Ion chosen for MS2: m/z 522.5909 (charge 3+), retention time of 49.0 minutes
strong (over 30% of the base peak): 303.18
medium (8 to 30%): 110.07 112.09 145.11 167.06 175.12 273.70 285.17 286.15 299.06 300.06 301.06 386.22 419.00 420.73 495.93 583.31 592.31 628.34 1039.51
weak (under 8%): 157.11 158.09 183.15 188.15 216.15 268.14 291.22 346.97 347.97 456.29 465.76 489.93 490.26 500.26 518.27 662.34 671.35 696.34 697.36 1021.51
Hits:
1) (+144.10)-AASSGPRS(+79.97)PLDQR	0.99
Modifications: an iTRAQ 4-plex tag on the N-terminus and phosphorylation on S8
Monoisotopic mass: 1564.7481 Da
Bond coverage: 6 of 12
Species: Mus musculus
Order not shown by the fragments: A2-G5, P6-R7, P9-D11
Peaks accounted for: 112.09 = Imm-R-NH3, 145.11 = cleaved tag, 157.11 = y1-H2O, 158.09 = y1-NH3, 175.12 = y1, 188.15 = a1, 216.15 = b1, 285.17 = y2-H2O, 286.15 = y2-NH3, 303.18 = y2, 386.22 = b7 2+, 420.73 = b8-H3PO4 2+, 489.93 = p-H3PO4 3+, 490.26 = p-H3PO4 3+ M+1, 500.26 = b5-H2O, 518.27 = b5, 583.31 = b11-H3PO4 2+, 628.34 = y5, 697.36 = y6-H3PO4

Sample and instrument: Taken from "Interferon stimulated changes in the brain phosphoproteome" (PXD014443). Sample from Mus musculus. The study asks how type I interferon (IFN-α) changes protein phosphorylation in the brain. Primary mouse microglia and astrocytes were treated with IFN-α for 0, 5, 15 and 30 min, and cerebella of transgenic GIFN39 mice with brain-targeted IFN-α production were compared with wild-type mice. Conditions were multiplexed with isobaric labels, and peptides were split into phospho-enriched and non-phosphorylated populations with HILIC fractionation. Sample details: material: primary astrocytes; extract: singly phosphorylated peptides; fraction: 2. The protease used was trypsin. Instrument used: Q Exactive.